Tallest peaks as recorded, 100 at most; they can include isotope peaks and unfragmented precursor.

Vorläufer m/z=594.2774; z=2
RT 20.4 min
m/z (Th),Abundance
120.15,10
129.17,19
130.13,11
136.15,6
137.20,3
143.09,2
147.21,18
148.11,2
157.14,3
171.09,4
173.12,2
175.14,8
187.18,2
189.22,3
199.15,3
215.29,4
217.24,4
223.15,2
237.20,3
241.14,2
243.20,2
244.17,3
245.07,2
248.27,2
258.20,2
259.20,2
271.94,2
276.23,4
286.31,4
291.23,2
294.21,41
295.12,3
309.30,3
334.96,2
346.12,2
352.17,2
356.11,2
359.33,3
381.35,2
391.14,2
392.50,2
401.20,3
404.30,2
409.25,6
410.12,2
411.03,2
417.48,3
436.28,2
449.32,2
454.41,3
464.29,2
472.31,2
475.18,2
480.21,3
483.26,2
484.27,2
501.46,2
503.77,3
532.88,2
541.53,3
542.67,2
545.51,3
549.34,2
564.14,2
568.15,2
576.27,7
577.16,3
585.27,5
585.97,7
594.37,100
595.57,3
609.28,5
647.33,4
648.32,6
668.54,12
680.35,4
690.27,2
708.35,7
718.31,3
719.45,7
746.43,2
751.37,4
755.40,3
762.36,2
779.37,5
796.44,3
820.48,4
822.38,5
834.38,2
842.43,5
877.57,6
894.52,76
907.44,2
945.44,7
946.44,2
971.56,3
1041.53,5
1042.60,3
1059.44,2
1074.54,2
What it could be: {"REYC[+57.0215]VADFK": "99%"}
Elemental formula: C52H78N14O16S | Calculated monoisotopic mass: 1186.5441 Da | Precursor error: -3.2 ppm | Explained intensity: 37% | Bonds covered: 6 of 8 | Organism: Homo sapiens | Neutral mass: 1186.540 Da
Assigned peaks: y1 +K (147.21); y2 +F (294.21); y3 +D (409.25); y4 +A (480.21); b3 +REY (449.32); b4 +C[+57.0215] (609.28); b5 +V (708.35); b6 +A (779.37); b7 +D (894.52); b8 +F (1041.53); y2-H2O (276.23); b6-NH3 (762.36); a2 (258.20); a1 or y1-H2O (129.17); immonium F (120.15); immonium Y (136.15); b8 isotope (1042.60)

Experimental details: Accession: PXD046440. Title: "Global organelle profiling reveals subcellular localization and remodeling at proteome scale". Species in the dataset: Homo sapiens and Human coronavirus OC43. The sample: strain: HEK293; material: cells. The proteins underwent trypsin digestion. Fragment spectra were generated by HCD and measured on Orbitrap Fusion Lumos. Fragment masses are of low resolution, good to about 0.5 m/z.